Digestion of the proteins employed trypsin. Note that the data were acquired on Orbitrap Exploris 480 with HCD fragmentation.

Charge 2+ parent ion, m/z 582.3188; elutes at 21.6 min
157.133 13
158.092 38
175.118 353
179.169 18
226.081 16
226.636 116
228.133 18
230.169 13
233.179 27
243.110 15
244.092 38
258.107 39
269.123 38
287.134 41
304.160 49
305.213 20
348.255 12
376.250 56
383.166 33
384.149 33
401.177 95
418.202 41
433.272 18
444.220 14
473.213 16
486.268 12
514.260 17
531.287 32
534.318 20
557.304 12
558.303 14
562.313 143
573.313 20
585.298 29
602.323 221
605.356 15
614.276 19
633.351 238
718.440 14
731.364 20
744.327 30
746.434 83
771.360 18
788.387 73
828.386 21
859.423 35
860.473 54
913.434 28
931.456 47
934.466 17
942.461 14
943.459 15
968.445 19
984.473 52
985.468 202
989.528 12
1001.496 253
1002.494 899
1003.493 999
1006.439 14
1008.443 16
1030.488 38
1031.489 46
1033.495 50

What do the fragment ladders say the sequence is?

The precursor appears at m/z 582.3188 with charge 2+; its neutral mass is 1162.623 Da.

y ions, from the C-terminus, starting at water plus a proton (19.018):
y1 175.118: +156.100 = R
y2 304.160: +129.042 = E
y3 418.202: +114.042 = N
y4 531.287: +113.085 = L/I
y5 602.323: +71.036 = A
y6 731.364: +129.041 = E
y7 788.387: +57.023 = G
Remainder from the last y ion to MH+: 375.24 = A with the terminal +304.21

b ladder as read from the N-terminus, with a proton (1.007) as the base:
b1 376.250: +375.243 = A with the terminal +304.21
b2 433.272: +57.022 = G
b3 562.313: +129.041 = E
b4 633.351: +71.038 = A
b5 746.434: +113.083 = L/I
b6 860.473: +114.039 = N
Delta (MH+ - H2O - last b): 285.15 = a gap consistent with E + R, or V + W

Assigned peptide [TMTpro]-AGEALNER, theoretical mass 1162.627 Da. The mass differences alone cannot distinguish L from I.

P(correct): 0.99
Peak annotations: 175.118: y1, 633.351: b4, 602.323: y5, 562.313: b3, 401.177: y3-NH3, 746.434: b5, 788.387: y7, 376.250: b1, 860.473: b6, 304.160: y2, 287.134: y2-NH3, 418.202: y3, 258.107: internal GEA, 158.092: y1-NH3, 531.287: y4, 585.298: y5-NH3, 305.213: cleaved tag, 573.313: p-H2O++, 534.318: a3, 731.364: y6, 771.360: y7-NH3, 433.272: b2, 514.260: y4-NH3, 605.356: a4, 718.440: a5, 348.255: a1